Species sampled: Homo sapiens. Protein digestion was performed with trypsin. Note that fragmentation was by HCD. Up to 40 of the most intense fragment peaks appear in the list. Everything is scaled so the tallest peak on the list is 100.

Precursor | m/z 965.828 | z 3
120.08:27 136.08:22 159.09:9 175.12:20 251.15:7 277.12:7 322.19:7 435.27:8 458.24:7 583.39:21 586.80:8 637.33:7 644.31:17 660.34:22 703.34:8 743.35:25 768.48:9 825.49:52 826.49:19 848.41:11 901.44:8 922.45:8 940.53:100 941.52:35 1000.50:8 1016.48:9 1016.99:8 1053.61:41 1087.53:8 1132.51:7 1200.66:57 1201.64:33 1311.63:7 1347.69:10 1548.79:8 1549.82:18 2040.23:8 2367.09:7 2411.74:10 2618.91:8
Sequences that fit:
* VRDSWKEDALFGYQFLN[Deamidated]GANPVVLR	strong
Formula: C133H199N35O38
Explained intensity: 63%
Bonds covered: 13 of 24
Source protein: Polyunsaturated fatty acid lipoxygenase ALOX15 (ALOX15, P16050)
Organism: Homo sapiens
Measured neutral mass: 2894.462 Da
Peak labels:
120.08: b2-NH3 2+
136.08: immonium Y
159.09: immonium W
175.12: y1
458.24: b4
583.39: y5
644.31: b5
768.48: y7
825.49: y8
848.41: b14 2+
901.44: b7
940.53: y9
1016.48: b8
1053.61: y10
1087.53: b9
1200.66: y11
1311.63: y23-H2O 2+
1347.69: b11
1548.79: y14